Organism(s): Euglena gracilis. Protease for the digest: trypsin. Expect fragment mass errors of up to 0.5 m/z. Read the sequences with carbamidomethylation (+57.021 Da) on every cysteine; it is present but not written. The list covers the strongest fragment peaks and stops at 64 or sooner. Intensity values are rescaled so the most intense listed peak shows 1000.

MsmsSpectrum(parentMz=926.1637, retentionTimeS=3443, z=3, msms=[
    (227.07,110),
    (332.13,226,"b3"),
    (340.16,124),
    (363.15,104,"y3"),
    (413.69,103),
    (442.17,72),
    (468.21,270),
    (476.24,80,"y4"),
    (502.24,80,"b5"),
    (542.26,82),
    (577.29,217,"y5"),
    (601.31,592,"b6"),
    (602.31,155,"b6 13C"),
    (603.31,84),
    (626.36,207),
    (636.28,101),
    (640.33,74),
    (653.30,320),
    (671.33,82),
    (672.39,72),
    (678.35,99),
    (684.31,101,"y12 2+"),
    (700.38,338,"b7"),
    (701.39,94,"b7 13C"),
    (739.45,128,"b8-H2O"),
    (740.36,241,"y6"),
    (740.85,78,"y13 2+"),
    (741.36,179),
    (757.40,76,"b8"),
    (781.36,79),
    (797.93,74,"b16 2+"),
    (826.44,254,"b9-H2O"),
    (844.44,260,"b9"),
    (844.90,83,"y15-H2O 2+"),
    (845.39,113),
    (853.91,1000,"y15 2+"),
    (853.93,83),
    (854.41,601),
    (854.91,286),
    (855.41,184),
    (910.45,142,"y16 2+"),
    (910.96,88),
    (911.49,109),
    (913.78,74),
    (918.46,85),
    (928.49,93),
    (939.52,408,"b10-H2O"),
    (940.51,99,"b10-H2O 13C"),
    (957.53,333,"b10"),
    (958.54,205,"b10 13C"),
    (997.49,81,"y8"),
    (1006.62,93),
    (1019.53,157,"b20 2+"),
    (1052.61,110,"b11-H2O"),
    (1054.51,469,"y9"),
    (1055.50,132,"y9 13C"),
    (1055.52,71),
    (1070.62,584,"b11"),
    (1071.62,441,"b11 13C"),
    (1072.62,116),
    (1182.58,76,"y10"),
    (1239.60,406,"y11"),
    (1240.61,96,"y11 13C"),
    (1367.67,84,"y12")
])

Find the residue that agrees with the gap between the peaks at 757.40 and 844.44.
The gap amounts to 87.04; the matching residue is serine (S) at residue mass 87.03.

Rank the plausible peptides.
1. LAM(ox)LGVVGSLIPELQGQGAWYTLSEK - 99%

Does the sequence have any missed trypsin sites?
Zero.